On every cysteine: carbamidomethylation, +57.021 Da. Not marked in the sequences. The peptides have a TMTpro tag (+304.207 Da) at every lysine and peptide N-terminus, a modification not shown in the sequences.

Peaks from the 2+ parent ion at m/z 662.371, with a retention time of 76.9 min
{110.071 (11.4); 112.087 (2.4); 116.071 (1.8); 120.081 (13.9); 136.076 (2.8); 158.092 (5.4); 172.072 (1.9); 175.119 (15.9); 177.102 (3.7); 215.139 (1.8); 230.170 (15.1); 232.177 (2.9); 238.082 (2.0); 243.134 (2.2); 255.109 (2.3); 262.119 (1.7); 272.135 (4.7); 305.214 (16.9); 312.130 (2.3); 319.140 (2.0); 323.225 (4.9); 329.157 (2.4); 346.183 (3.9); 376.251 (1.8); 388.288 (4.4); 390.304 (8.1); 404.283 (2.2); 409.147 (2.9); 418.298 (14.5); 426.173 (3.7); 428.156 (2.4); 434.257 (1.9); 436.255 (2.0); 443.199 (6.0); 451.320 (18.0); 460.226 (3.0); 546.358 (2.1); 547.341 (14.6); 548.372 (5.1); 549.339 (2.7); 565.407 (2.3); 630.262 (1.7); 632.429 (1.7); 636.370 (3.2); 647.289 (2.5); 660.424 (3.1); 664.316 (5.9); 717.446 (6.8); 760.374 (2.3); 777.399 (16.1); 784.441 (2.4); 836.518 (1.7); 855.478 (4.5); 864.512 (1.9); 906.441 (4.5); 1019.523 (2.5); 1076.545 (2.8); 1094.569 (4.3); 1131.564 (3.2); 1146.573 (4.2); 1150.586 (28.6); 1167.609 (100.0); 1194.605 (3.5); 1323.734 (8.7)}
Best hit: LEIGFNGNR
Confidence: 99%
Runners-up: none in contention
PTMs: only the fixed ones | Calculated monoisotopic mass: 1322.7267 Da | Backbone bonds with an ion: 7 of 8 | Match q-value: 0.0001 | From protein: Transmembrane 9 superfamily member 3 (Tm9sf3, Q9ET30) | Position in protein: 159-167 | Order taken from the database: G7-N8
Fragment ions:
- cleaved tag, 305.214
- y7, 777.399
- y1, 175.119
- b2, 547.341
- b1, 418.298
- immonium F, 120.081
- prec, 1323.734
- a1, 390.304
- b4, 717.446
- y4-NH3, 443.199
- y6, 664.316
- y1-NH3, 158.092
- y2-NH3, 272.135
- y8, 906.441
- y3, 346.183
- b3, 660.424
- y4, 460.226
- y6-NH3, 647.289
- y3-NH3, 329.157
- immonium R-NH3, 112.087
- y7-NH3, 760.374
- internal GFN, 319.140
- b5, 864.512
- a3, 632.429
- a5, 836.518

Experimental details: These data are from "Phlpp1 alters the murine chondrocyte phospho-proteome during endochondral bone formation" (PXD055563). Organism of origin: Mus musculus. Sample details: material: chondrocytes; extract: total protein (unenriched); fraction: 08. Cleavage enzyme: trypsin. Data were collected on Orbitrap Fusion Lumos.